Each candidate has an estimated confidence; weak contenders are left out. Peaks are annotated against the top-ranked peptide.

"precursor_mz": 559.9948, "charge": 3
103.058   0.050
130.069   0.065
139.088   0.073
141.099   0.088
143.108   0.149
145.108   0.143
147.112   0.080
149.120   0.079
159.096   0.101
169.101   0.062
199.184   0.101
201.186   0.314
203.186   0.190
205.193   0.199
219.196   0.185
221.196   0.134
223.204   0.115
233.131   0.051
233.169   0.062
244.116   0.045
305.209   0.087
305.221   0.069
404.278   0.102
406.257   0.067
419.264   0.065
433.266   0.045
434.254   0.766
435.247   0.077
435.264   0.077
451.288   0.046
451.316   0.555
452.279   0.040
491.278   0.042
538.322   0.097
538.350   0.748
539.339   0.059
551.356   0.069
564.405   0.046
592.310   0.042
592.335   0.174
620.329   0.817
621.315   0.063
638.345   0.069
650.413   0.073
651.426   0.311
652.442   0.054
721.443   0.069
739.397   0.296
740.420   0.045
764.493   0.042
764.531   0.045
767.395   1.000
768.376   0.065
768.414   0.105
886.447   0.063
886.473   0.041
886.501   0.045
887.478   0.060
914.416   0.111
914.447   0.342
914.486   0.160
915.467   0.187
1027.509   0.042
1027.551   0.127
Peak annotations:
m/z 451.316: y1
m/z 538.350: y2
m/z 651.426: y3
m/z 764.531: y4
m/z 434.254: b1
m/z 620.329: b2
m/z 767.395: b3
m/z 914.486: b4
m/z 1027.551: b5
m/z 406.257: a1
m/z 592.335: a2
m/z 739.397: a3
m/z 886.473: a4
m/z 305.209: cleaved tag
Putative peptide: (itraq8)-EWFFLISK(itraq8)
Confidence in the match: 70%
Could also be: (itraq8)-EWFFLLSK(itraq8), 30%
The I/L forms fit the peaks equally well.
Neutral mass: 1676.963 Da

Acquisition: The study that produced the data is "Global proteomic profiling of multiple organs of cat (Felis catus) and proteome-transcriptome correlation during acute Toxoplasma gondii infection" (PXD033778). Sample from Felis catus. Conditions of this sample: time: 7 days post-infection. The proteins had been digested by trypsin. Mass spectrometer: TripleTOF 5600.